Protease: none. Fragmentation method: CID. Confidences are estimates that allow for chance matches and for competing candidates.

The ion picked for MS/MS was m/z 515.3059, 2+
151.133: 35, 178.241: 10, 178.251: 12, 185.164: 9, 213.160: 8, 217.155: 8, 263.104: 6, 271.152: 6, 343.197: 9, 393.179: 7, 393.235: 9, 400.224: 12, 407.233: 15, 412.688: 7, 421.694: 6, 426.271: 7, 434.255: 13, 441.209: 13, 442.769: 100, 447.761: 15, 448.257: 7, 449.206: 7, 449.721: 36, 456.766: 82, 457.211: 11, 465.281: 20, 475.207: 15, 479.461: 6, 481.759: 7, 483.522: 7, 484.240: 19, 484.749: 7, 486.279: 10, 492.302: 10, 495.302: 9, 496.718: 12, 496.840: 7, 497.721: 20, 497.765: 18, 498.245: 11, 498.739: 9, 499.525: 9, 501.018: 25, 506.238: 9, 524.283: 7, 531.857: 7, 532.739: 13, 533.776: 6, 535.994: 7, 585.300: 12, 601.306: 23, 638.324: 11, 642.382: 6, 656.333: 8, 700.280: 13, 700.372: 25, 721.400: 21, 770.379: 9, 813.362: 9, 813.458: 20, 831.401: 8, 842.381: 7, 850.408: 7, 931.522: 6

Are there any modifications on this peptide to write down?
Nope.

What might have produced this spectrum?
1) NRSKDVLVV (secure, 99%)

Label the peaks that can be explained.
217.16 y2; 271.15 b2; 343.20 internal KDV; 407.23 b7++; 447.76 b8-H2O++; 448.26 b8-NH3++; 456.77 b8++; 486.28 b4; 601.31 b5; 700.37 b6; 813.46 b7

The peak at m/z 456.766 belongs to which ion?
m/z: 456.766 | Ion: b8++ | Description: the first 8 residues (NRSKDVLV), charge 2+

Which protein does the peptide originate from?
Probable E3 ubiquitin-protein ligase HERC1 (HERC1, Q15751), residues 3808 to 3816.

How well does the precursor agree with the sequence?
The calculated m/z equals 515.3062; accordingly, the error equals -0.6 ppm.